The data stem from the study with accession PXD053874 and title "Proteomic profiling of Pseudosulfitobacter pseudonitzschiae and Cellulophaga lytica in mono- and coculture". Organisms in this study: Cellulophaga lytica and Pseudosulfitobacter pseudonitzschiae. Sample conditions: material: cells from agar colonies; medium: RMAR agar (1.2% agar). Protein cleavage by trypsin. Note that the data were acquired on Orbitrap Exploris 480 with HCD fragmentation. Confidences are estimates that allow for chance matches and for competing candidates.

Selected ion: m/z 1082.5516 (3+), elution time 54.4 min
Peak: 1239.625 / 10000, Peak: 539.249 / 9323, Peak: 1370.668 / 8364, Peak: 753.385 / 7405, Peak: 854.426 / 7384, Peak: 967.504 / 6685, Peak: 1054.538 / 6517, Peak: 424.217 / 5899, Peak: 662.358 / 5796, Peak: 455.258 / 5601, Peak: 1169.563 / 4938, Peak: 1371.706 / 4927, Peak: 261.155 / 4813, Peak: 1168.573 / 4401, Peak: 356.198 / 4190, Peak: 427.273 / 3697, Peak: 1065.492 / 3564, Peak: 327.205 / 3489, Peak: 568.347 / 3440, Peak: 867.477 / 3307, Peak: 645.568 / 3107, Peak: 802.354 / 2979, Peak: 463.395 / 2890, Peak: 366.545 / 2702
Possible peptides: {"LQNVIGNQLASQGFYEIMANSLTTIDYNK": 0.90}
Modifications: none | Elemental formula: C143H225N37O47S | Theoretical neutral mass: 3244.6074 Da | Error: +7.9 ppm | Cleavages seen: 14 of 28 | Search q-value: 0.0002 | From protein: Phenylalanine--tRNA ligase beta subunit (pheT, F0R9Z1) | Residues: 509-537 | Protein's organism: Cellulophaga lytica | Order taken from the database: L1-N3, G6-Q8, L9-I17, T24-I25, N28-K29
Labelled peaks:
y2 261.155
int. NVI 327.205
b3 356.198
y3 424.217
b4 455.258
y4 539.249
b5 568.347
y6 753.385
y7 854.426
b8 867.477
y8 967.504
y9 1054.538
y10 1168.573
y11 1239.625
y12 1370.668